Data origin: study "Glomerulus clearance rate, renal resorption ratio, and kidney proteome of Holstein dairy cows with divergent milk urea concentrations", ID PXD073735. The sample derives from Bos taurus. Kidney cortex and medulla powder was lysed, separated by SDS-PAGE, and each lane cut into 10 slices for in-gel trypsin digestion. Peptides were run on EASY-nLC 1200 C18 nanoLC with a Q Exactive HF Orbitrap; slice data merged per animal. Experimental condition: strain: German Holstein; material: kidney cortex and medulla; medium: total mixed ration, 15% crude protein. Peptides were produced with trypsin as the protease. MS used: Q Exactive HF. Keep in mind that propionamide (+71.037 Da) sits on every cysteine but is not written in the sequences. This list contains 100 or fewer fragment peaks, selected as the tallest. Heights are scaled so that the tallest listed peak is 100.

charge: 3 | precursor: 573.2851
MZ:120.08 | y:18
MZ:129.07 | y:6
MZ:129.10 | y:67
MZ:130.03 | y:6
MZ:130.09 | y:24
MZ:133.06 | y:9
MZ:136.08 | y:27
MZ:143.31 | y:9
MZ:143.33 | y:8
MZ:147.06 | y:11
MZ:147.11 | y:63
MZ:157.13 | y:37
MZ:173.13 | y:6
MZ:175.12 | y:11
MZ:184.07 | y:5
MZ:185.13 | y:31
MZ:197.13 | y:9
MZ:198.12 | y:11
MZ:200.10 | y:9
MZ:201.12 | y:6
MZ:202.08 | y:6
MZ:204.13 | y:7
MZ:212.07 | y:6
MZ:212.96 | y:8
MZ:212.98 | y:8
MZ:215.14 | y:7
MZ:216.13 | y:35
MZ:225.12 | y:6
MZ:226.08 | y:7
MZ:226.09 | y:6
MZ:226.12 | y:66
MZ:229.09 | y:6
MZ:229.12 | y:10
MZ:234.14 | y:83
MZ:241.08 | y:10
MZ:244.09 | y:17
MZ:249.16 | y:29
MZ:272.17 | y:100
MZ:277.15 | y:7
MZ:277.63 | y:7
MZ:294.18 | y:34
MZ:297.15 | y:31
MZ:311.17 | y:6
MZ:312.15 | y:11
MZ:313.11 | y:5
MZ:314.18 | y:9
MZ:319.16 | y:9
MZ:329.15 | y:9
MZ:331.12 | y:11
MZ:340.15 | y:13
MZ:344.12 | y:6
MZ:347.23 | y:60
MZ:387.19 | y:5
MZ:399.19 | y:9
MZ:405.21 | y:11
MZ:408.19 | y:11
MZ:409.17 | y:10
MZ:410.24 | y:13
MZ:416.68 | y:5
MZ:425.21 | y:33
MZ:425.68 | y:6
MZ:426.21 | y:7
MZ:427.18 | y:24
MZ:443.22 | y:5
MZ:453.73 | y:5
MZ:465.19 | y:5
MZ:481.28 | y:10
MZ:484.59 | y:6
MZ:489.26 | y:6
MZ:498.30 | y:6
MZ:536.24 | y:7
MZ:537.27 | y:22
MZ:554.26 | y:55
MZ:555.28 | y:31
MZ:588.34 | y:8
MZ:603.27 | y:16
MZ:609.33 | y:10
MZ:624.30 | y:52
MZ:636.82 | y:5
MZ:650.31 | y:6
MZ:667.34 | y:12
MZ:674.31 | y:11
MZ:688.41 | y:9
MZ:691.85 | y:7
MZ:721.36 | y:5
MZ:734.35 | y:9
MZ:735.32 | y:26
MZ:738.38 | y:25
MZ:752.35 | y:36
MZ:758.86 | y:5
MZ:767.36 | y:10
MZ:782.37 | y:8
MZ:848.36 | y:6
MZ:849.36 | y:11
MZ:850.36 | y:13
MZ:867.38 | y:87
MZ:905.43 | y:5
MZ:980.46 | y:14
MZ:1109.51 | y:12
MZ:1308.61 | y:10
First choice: LAPQAQEIDQSNEFK
Reliability: 99%
Alternatives: none found
PTMs: none
Molecular formula: C74H116N20O27
Calculated mass: 1716.8319 Da
Precursor error: +0.9 ppm
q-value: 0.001
Observed mass: 1716.833 Da
Stretches of unproven order: L1-A2, P3-Q4, N12-E13
Identified fragments: 147.11 y1+ +K, 294.18 y2+ +F, 537.27 y4+ +NE, 624.30 y5+ +S, 752.35 y6+ +Q, 867.38 y7+ +D, 980.46 y8+ +I, 1109.51 y9+ +E, 1308.61 y11+ +AQ, 767.36 y13++ +PQ, 185.13 b2+ +LA, 410.24 b4+ +PQ, 481.28 b5+ +A, 609.33 b6+ +Q, 738.38 b7+ +E, 129.10 y1-H2O+, 130.09 y1-NH3+, 277.15 y2-NH3+, 405.21 y3-H2O+, 734.35 y6-H2O+, 735.32 y6-NH3+, 850.36 y7-NH3+, 425.68 y7-NH3++, 758.86 y13-NH3++, 721.36 b7-NH3+, 157.13 a2+, 297.15 int. APQ, 313.11 int. DQS-H2O, 329.15 int. AQE, 331.12 int. DQS, 425.21 int. PQAQ, 554.26 int. PQAQE, 667.34 int. PQAQEI, 120.08 imm(F)